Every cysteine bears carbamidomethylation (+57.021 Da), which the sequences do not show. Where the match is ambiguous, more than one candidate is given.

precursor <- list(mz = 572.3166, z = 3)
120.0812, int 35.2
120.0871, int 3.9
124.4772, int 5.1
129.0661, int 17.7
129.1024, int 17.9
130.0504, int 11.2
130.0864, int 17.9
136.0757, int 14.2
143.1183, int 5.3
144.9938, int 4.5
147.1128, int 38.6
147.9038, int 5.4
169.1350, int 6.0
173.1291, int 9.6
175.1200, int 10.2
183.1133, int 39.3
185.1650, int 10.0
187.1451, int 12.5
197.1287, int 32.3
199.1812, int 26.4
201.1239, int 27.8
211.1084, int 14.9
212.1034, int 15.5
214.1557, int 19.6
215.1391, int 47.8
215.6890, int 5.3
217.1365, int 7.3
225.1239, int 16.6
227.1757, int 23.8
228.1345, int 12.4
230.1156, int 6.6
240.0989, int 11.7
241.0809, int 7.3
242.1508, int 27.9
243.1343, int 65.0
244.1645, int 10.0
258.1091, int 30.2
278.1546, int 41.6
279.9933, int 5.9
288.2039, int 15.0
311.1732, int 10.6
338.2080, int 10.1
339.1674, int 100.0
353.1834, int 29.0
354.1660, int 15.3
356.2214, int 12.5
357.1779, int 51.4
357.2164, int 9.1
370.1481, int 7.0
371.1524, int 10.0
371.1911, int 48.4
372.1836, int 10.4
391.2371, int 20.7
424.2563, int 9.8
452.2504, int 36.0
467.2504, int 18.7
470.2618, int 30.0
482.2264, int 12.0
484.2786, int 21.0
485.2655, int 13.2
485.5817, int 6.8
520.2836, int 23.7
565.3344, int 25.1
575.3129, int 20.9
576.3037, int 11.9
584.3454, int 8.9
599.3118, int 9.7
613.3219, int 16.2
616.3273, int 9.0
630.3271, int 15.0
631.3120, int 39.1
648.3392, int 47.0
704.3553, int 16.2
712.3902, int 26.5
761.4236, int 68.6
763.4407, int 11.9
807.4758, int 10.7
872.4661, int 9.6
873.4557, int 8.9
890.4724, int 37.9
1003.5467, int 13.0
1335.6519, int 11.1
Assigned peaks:
b3-18 339.17
y6 761.42
int(LE) 243.13
b3 357.18
int(EIQ) 371.19
int(LE-28) 215.14
y5 648.34
y2 278.15
y5-17 631.31
y1 147.11
y7 890.47
b4-18 452.25
int(QE) 258.11
b4 470.26
int(EIQ-18) 353.18
int(QL) 242.15
a2 201.12
b6 712.39
int(LL-28) 199.18
b5-18 565.33
int(LL) 227.18
y4 520.28
int(QLLE) 484.28
y3 391.24
int(QL-28) 214.16
y1-17 130.09
y1-18 129.10
int(LE-18) 225.12
y5-18 630.33
b2-18 211.11
y8 1003.55
int(LLE) 356.22
int(VQ) 228.13
int(QE-18) 240.10
int(LLE-18) 338.21
y7-18 872.47
int(QE-28) 230.12
Best match: EVQLLELEIQEIMK
How sure: 0.98
Modifications: none; Elemental formula: C76H131N17O25S; Intensity explained: 67%; Bonds covered: 10 of 13; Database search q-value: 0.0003; Precursor neutral mass: 1713.928 Da

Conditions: Digestion protease: trypsin. Note that fragmentation was by HCD.